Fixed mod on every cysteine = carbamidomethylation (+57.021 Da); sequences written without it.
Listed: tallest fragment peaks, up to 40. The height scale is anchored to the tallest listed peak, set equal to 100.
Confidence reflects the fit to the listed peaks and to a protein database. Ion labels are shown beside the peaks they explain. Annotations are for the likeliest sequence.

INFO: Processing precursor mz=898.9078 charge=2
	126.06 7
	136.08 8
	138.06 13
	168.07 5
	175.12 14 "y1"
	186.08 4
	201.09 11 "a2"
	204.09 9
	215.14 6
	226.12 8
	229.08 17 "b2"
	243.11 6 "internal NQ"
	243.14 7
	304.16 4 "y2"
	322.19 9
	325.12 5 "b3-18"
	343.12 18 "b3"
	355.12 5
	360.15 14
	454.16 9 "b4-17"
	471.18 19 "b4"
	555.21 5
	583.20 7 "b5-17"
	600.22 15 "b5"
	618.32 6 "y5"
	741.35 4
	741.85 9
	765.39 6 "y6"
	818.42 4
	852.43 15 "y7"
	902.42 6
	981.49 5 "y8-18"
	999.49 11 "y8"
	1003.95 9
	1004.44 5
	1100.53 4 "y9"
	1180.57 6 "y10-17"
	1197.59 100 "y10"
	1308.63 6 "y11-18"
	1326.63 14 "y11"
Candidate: [Delta:H(2)C(2)]-SDNQEPTFSFTNVER [0.75]; alternatively another sequence or form [0.25]

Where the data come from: The sample was digested using trypsin. How were the ions fragmented? By HCD.